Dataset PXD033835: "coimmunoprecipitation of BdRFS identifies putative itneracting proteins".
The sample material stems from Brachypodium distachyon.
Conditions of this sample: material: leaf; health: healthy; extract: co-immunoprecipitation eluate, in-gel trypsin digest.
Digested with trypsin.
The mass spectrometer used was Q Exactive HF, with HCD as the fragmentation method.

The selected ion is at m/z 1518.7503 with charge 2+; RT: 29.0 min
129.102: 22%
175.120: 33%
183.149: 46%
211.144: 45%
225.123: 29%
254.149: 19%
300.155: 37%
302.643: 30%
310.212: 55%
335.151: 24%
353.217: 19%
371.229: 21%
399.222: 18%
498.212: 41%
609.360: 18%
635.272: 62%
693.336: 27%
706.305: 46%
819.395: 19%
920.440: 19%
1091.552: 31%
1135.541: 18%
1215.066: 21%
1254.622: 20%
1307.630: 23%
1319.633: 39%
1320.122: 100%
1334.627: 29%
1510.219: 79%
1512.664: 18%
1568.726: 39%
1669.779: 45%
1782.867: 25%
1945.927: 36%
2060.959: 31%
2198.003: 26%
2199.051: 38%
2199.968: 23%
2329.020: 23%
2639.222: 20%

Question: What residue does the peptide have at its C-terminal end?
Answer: Arginine, R.

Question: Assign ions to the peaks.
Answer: 1510.219 = parent-NH3++, 635.272 = y4, 310.212 = internal VPI, 183.149 = internal PI-CO, 706.305 = y5, 1669.779 = y15, 211.144 = internal PI, 498.212 = y3, 1319.633 = y23++, 1568.726 = y14, 300.155 = b3, 1945.927 = y17, 175.120 = y1, 1091.552 = b10, 2060.959 = y18, 225.123 = b2-H2O, 693.336 = internal PIVMHD, 2198.003 = y19, 1782.867 = y16, 335.151 = y2, 2329.020 = y20, 1307.630 = y11, 371.229 = a4, 1254.622 = b11, 920.440 = y7, 819.395 = y6, 254.149 = internal GVP, 609.360 = b6, 399.222 = b4, 1135.541 = y9

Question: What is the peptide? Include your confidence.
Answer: ELGVPIVMHDYLTGGFTANTTLAHYC[Carbamidomethyl]R 99%

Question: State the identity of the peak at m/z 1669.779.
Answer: For m/z 1669.779, the assignment is y15: the last 15 residues (TGGFTANTTLAHYCR), charge 1+.

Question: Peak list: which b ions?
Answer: b3, b4, b6, b10 and b11.

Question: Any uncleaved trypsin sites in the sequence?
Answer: Zero.

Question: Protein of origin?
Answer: Ribulose bisphosphate carboxylase large chain (rbcL, B3TN59), residues 259 to 285; number of other genes with the same peptide: 3.